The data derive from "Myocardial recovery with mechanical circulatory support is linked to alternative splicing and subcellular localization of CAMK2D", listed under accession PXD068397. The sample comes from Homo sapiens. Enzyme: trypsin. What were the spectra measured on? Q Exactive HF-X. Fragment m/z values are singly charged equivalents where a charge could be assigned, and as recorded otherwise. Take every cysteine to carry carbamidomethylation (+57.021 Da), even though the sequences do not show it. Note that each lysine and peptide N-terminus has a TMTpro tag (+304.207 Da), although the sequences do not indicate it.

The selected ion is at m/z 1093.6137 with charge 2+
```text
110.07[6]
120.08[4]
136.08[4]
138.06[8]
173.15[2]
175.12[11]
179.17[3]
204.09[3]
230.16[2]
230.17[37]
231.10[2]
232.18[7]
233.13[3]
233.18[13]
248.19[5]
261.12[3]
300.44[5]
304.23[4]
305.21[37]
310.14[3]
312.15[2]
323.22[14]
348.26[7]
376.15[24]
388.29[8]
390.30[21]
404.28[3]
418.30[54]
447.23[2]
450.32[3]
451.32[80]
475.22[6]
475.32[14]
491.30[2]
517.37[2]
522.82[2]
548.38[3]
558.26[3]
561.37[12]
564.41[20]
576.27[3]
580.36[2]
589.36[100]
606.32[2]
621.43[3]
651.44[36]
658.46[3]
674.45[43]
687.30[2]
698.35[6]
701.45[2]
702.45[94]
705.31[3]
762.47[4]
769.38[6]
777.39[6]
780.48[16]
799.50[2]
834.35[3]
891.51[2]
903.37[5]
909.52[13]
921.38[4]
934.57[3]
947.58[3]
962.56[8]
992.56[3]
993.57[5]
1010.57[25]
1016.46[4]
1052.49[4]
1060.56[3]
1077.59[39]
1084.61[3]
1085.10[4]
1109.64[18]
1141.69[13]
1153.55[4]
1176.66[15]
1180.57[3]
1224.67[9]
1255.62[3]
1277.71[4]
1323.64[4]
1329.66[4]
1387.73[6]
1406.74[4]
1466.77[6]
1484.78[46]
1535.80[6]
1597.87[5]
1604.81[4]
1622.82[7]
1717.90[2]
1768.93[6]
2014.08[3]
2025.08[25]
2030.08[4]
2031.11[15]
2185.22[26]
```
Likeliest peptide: LGNLPYDVTEESIK, high
Molecular formula: C86[13C]14H162N18[15N]4O31
Calculated mass: 2185.2127 Da
Mass error: +0.0 ppm
Intensity explained: 71%
Bond coverage: 13 of 13
Protein match: Eukaryotic translation initiation factor 4B (EIF4B, P23588)
Species: Homo sapiens
Observed mass: 2185.213 Da
Peptide ends: one end was not made by the enzyme
Order not fixed by the main ion series: none
Ion assignments: 589.36 = b3, 702.45 = b4, 451.32 = y1, 418.30 = b1, 1484.78 = y10, 674.45 = a4, 1077.59 = b7, 305.21 = intact tag, 651.44 = y3, 1010.57 = y6, 376.15 = int. PYD, 390.30 = a1, 564.41 = y2, 1109.64 = y7, 780.48 = y4, 1176.66 = b8, 475.32 = b2, 909.52 = y5, 561.37 = a3, 1224.67 = y8, 962.56 = b6, 1622.82 = b12, 1387.73 = y9, 1535.80 = b11, 1768.93 = y13, 475.22 = int. PYDV, 1466.77 = y10-18, 1597.87 = y11, 1604.81 = b12-18, 136.08 = imm(Y), 1277.71 = b9, 1406.74 = b10, 1085.10 = prec-17^2, 762.47 = y4-18, 705.31 = int. PYDVTE, 261.12 = int. PY, 576.27 = int. PYDVT, 992.56 = y6-18, 233.13 = int. PY-28, 934.57 = a6, 1060.56 = b7-17, 1084.61 = prec-18^2, 1717.90 = b13-18, 799.50 = b5, 231.10 = int. TE, 891.51 = y5-18